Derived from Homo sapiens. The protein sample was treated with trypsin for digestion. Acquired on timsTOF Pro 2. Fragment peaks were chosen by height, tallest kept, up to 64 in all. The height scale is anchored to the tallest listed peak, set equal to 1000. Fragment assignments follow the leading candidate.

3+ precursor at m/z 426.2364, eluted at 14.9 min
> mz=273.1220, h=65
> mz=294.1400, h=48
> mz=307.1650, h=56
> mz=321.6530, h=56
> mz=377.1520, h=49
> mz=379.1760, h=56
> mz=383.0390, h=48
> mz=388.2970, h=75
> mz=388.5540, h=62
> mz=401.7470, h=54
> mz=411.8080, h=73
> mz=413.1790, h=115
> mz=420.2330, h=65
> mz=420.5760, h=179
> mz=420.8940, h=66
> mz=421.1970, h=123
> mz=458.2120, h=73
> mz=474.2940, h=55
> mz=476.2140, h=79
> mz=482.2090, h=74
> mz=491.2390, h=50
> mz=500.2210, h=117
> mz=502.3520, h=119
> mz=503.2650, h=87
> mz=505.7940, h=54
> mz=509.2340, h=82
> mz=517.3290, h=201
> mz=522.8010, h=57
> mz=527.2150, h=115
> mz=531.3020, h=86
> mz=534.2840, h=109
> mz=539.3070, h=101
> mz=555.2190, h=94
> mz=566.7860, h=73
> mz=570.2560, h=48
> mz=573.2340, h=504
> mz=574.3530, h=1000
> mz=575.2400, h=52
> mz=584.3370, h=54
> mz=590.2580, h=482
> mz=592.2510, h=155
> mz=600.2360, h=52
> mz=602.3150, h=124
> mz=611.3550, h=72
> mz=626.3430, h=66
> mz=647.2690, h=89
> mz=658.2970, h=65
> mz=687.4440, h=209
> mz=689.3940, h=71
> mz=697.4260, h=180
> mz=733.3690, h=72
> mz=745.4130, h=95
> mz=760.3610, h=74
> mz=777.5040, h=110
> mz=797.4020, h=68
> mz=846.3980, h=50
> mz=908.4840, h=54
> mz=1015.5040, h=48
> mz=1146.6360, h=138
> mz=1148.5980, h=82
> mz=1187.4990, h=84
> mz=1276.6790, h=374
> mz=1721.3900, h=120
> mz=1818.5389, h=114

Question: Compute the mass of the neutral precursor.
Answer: Applying (m/z − 1.00728) × 3 yields 1275.687 Da.

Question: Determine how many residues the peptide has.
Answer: The peptide is 11 residues long.

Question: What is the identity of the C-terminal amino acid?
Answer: The residue is lysine (K).

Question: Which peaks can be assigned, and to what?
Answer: 388.2970 y3 | 517.3290 y4 | 574.3530 y5 | 687.4440 y6 | 1148.5980 y10 | 476.2140 b4 | 590.2580 b5 | 760.3610 b7 | 458.2120 b4-H2O | 573.2340 b5-NH3 | 420.2330 precursor-H2O 3+ | 1276.6790 precursor

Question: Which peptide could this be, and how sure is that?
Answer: KAM[Oxidation]ENIGELKK (confident)